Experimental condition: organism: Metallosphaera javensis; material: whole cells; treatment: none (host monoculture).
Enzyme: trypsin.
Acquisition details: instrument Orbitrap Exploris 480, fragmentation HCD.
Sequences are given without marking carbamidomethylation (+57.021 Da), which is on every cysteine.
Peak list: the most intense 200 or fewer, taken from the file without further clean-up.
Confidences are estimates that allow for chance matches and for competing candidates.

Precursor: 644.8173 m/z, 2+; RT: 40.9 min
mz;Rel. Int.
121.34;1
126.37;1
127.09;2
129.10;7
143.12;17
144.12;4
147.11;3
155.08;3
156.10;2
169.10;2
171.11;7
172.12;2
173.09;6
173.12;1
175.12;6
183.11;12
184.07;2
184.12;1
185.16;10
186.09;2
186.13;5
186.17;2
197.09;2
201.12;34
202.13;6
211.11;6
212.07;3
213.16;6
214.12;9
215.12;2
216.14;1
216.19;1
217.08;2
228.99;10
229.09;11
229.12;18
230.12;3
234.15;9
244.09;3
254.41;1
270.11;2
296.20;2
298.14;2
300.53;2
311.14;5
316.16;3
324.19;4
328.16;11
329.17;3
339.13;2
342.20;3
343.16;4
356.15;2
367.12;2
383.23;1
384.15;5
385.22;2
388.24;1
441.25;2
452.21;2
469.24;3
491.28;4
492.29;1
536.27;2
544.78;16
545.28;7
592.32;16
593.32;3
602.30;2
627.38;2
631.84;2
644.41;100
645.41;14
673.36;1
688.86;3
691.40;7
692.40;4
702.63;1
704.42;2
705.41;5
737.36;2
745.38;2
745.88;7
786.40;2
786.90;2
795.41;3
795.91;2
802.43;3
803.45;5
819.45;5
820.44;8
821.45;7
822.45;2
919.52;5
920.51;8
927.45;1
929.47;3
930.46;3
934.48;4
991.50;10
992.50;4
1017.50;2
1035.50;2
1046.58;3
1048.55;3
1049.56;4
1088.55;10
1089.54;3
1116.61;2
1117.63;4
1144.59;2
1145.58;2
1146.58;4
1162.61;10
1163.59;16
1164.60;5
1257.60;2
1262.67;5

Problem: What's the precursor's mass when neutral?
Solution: 1287.620 Da, the result of (m/z minus 1.00728) times 2.

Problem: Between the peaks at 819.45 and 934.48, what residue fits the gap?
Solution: Between the peaks lies a gap of 115.03, matching aspartate (D), for which the residue mass is 115.03.

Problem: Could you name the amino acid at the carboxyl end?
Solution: Arginine (R)

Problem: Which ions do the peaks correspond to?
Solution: 175.12 (y1) | 388.24 (y3) | 592.32 (y5) | 705.41 (y6) | 819.45 (y7) | 934.48 (y8) | 991.50 (y9) | 1088.55 (y10) | 544.78 (y10++) | 298.14 (b3) | 802.43 (y7-NH3) | 536.27 (y10-NH3++) | 173.09 (a2) | 545.28 (y10++ M+1) | 593.32 (y5 M+1) | 992.50 (y9 M+1) | 1089.54 (y10 M+1)

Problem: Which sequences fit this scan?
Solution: AEPGDNIGFNVR
Confidence: secure
Also possible: none

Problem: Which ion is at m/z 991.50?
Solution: The ion y9 gives the peak at m/z 991.50; it corresponds to the last 9 residues (GDNIGFNVR), charge 1+.

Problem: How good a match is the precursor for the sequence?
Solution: The calculated m/z equals 644.8177; accordingly, the error equals -0.6 ppm.